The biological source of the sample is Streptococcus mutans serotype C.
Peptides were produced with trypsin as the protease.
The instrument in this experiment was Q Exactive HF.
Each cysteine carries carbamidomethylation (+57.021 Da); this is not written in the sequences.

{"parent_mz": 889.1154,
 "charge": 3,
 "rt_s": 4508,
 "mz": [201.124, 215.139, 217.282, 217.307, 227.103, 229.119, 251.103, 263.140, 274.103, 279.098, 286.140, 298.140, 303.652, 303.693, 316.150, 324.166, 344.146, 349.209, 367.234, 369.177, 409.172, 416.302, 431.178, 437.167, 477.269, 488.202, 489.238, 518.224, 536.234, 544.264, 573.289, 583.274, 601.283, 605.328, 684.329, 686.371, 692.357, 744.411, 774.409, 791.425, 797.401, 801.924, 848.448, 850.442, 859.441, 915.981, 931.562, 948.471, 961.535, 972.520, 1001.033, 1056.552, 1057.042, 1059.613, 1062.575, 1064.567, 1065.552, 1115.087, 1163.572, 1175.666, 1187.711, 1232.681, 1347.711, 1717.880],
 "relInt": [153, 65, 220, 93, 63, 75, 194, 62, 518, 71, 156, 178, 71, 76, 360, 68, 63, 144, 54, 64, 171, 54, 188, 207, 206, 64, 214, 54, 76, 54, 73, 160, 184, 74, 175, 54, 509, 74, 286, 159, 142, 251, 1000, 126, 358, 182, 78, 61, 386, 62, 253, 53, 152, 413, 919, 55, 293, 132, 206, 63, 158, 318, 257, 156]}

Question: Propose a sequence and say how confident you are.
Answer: SADYVEGLIN(+0.98)DANDKGATALTEIKR
Match confidence: 99%

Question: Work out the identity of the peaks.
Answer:
416.302  y3
931.562  y8
1059.613  y10
1187.711  y11
744.411  y14(2+)
801.924  y15(2+)
1717.880  y16
859.441  y16(2+)
915.981  y17(2+)
972.520  y18(2+)
1001.033  y19(2+)
1065.552  y20(2+)
1115.087  y21(2+)
274.103  b3
437.167  b4
536.234  b5
948.471  b9
1056.552  y20-H2O(2+)
1057.042  y20-NH3(2+)
518.224  b5-H2O
409.172  a4
286.140  int. VEG
344.146  int. IN(+0.98)D